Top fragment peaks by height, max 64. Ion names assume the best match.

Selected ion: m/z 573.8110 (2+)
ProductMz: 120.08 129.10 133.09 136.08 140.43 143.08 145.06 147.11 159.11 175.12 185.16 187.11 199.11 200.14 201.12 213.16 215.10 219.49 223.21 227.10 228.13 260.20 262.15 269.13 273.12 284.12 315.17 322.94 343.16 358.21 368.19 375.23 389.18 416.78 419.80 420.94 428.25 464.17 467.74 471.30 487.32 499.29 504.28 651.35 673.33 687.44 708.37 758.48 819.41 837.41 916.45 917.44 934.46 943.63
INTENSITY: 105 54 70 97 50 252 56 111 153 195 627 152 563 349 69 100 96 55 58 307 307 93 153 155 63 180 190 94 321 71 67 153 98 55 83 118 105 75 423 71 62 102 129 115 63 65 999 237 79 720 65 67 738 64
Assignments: 175.12 [y1 +R], 262.15 [y2 +S], 375.23 [y3 +L], 504.28 [y4 +E], 651.35 [y5 +F], 708.37 [y6 +G], 837.41 [y7 +E], 934.46 [y8 +P], 467.74 [y8^2], 213.16 [b2 +VL], 358.21 [y3-NH3], 819.41 [y7-H2O], 916.45 [y8-H2O], 917.44 [y8-NH3], 185.16 [a2], 199.11 [int PE-CO], 201.12 [int LS], 227.10 [int PE], 284.12 [int PEG], 120.08 [Imm-F]
What it could be:
* VLPEGFELSR [99%]
Mods: none; Formula: C52H83N13O16; Intensity explained: 59%; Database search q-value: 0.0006; Protein's organism: Salpingoeca rosetta; Neutral mass: 1145.607 Da

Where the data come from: The proteins were cleaved with trypsin.